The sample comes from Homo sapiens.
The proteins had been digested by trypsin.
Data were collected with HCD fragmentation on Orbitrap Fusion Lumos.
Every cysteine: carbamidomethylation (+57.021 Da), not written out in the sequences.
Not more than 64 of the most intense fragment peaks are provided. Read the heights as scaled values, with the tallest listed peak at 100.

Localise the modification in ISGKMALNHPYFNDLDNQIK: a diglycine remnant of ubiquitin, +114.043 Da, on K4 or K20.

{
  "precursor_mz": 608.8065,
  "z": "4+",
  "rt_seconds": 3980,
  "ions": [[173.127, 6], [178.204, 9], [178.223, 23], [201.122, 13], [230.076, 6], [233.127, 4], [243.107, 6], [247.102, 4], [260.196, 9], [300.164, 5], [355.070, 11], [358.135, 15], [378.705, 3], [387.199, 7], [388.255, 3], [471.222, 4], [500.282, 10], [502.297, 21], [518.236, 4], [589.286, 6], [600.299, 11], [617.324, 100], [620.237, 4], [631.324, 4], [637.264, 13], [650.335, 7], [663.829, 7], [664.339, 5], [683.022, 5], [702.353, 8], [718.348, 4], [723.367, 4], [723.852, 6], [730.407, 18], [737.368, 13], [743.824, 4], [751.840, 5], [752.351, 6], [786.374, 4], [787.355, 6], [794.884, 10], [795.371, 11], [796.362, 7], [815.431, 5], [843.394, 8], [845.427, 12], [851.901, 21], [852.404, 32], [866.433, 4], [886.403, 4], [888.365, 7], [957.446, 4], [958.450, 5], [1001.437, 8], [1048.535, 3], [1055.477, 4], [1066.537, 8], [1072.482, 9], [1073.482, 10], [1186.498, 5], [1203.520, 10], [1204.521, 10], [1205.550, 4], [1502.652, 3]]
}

The modification is on K4: ISGK[+114.0429]MALNHPYFNDLDNQIK. Fits K4, not K20: y5 at 617.324, y6 at 730.407 and b14^2 at 851.901.

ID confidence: almost certain, 99%
Identified fragments: 260.196: y2, 388.255: y3, 502.297: y4, 617.324: y5, 730.407: y6, 845.427: y7, 752.351: y12^2, 201.122: b2, 500.282: b4, 631.324: b5, 702.353: b6, 815.431: b7, 1066.537: b9, 663.829: b11^2, 737.368: b12^2, 851.901: b14^2, 600.299: y5-NH3, 300.164: y5-H2O^2, 958.450: y16-NH3^2, 1048.535: b9-H2O, 843.394: b14-NH3^2, 957.446: b16-NH3^2, 173.127: a2, 230.076: int(ND), 243.107: int(NQ), 358.135: int(DNQ), 387.199: int(SGK[+114.0429]), 518.236: int(SGK[+114.0429]M), 637.264: int(PYFND), 852.404: b14^2 isotope